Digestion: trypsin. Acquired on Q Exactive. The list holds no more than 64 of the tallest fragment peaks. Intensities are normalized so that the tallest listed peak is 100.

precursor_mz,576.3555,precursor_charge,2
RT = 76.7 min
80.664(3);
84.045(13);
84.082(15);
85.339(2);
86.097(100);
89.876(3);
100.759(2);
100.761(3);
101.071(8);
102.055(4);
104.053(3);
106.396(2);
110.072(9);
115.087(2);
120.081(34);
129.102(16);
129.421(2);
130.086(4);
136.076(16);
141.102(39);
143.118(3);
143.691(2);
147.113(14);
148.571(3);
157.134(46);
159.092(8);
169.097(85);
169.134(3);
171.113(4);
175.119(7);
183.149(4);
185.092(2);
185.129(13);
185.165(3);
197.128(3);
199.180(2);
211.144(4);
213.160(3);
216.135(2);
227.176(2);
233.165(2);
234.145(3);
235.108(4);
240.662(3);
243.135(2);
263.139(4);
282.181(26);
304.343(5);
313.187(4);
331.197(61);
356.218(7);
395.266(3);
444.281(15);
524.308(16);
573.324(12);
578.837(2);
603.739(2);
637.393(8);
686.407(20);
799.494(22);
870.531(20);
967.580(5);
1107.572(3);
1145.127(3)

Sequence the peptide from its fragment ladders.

The neutral mass is 1150.696 Da for the 2+ precursor at m/z 576.3555.

y ladder (C-terminus first), start = water + proton (19.018):
y1 147.113: +128.095 = K
y2 234.145: +87.032 = S
y3 331.197: +97.052 = P
y4 444.281: +113.084 = L/I
y5 573.324: +129.043 = E
y6 686.407: +113.083 = L/I
y7 799.494: +113.087 = L/I
y8 870.531: +71.037 = A
y9 967.580: +97.049 = P
Final y -> MH+: 184.12 = maybe A + L/I; order not shown

b ions in order from the N-terminus, measured from a proton (1.007):
b2 185.129: +184.122 = maybe A + L/I; order not shown
b3 282.181: +97.052 = P

Sequence with mass gaps: [184.122]PALLELPSK. Each L may be isoleucine.

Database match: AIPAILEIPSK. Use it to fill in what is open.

The gap of 184.122 is AI, calculated 184.121.
The peptide's calculated mass is 1150.696 Da.

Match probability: 0.99
Ion assignments: y1 147.113, y2 234.145, y3 331.197, y4 444.281, y5 573.324, y6 686.407, y7 799.494, y8 870.531, y9 967.580, b2 185.129, b3 282.181, y1-H2O 129.102, y1-NH3 130.086, y2-H2O 216.135, y3-H2O 313.187, a2 157.134, PA-CO internal 141.102, PA internal 169.097, IP-CO internal 183.149, PS internal 185.092, IL-CO internal 199.180, IP internal 211.144, IL internal 227.176, LE internal 243.135, ILE internal 356.218, IPAI internal 395.266, PAILE internal 524.308, PAILEI internal 637.393, immonium E-H2O 84.045, immonium K-NH3 84.082, immonium L/I 86.097, immonium E 102.055